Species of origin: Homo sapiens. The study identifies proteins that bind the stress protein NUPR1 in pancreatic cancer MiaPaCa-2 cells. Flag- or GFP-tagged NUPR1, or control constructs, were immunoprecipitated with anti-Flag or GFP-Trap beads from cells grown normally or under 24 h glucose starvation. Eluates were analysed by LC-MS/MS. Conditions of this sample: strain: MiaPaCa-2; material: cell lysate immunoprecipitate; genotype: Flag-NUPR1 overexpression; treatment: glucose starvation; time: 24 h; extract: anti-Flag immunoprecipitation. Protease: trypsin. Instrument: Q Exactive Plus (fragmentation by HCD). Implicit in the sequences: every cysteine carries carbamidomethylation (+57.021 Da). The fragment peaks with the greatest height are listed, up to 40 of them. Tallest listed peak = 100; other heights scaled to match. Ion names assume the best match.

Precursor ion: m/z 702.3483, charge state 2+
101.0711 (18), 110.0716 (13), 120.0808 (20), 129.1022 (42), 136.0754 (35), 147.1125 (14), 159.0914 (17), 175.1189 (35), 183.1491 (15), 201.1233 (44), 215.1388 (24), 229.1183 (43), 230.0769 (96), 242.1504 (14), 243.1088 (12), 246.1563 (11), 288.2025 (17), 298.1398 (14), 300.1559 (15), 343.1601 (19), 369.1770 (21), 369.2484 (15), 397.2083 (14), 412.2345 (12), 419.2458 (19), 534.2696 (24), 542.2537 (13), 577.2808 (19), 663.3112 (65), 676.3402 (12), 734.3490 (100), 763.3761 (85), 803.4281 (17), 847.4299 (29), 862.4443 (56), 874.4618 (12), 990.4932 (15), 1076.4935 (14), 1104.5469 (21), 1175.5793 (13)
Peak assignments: y1 175.1189, y4 577.2808, y5 676.3402, y6 763.3761, y7 862.4443, y8 990.4932, y9 1104.5469, y10 1175.5793, b2 229.1183, b3 300.1559, b5 542.2537, a2 201.1233, imm Q 101.0711
Putative IDs: {"DLANQVSVCLER": "99%"}
Modifications: only the fixed ones
Elemental formula: C57H98N18O21S
Calculated mass: 1402.6875 Da
Share of listed intensity explained: 36%
Bonds covered: 8 of 11
Protein: Nuclear receptor coactivator 4 (NCOA4, Q13772)
Residues: 113-124
Species: Homo sapiens
Observed mass: 1402.682 Da